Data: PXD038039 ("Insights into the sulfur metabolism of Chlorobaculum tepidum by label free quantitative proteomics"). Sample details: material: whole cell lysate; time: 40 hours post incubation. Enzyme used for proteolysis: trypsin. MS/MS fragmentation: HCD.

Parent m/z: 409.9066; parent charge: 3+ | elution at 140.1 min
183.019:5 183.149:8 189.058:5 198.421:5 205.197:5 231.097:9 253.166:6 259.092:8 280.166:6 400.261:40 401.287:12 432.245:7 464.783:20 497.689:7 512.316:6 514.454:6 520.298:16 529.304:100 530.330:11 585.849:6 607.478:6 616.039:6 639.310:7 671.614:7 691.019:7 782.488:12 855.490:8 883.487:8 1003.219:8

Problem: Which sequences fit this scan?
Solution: GIEELRELLR
Estimated confidence: 99%

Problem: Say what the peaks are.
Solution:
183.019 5 ?
183.149 8 ?
189.058 5 ?
198.421 5 ?
205.197 5 ?
231.097 9 internal EE-CO
253.166 6 ?
259.092 8 internal EE
280.166 6 ?
400.261 40 y6^2
401.287 12 y3
432.245 7 ?
464.783 20 y7^2
497.689 7 ?
512.316 6 y4-H2O
514.454 6 ?
520.298 16 y8-H2O^2
529.304 100 y8^2
530.330 11 y4
585.849 6 y9^2
607.478 6 ?
616.039 6 ?
639.310 7 ?
671.614 7 ?
691.019 7 ?
782.488 12 y6-NH3
855.490 8 ?
883.487 8 ?
1003.219 8 ?

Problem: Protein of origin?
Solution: Small ribosomal subunit biogenesis GTPase RsgA (rsgA, Q8KC52), residues 171 to 180.

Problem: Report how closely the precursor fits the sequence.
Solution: Using the theoretical m/z of 409.9067, one obtains an error of -0.3 ppm.